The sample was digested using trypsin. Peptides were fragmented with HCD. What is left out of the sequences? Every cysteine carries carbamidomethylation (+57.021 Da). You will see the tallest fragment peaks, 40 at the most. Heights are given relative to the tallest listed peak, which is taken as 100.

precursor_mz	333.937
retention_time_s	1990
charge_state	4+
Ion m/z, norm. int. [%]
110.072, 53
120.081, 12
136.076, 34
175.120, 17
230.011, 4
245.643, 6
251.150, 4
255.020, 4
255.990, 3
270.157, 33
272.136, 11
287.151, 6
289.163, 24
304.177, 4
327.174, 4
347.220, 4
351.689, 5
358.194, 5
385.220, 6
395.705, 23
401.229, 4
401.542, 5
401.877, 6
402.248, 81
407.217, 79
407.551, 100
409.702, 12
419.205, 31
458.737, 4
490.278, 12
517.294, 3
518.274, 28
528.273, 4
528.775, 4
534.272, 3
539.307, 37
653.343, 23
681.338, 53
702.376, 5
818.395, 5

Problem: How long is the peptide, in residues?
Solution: Residue count: 10.

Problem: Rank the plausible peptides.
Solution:
1. IFRDVYHLNR, probability 0.99

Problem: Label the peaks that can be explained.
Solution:
imm H: 110.072
imm F: 120.081
imm Y: 136.076
y(1): 175.120
int. HL: 251.150
y(4)(2+): 270.157
y(2)-17: 272.136
y(2): 289.163
int. FR: 304.177
y(5)(2+): 351.689
y(8)(3+): 358.194
y(3)-17: 385.220
y(3): 402.248
y(9)(3+): 407.217
y(9)(3+) 13C: 407.551
int. FRD: 419.205
y(7)(2+): 458.737
int. FRDV: 518.274
y(8)-17(2+): 528.273
y(8)-17(2+) 13C: 528.775
int. RDVY: 534.272
y(4): 539.307
y(5): 702.376

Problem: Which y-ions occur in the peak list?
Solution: y1, y2, y3, y4, y5, y7, y8 and y9.

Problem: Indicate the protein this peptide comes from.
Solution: POZ-, AT hook-, and zinc finger-containing protein 1 (PATZ1, Q9HBE1), residues 363 to 372.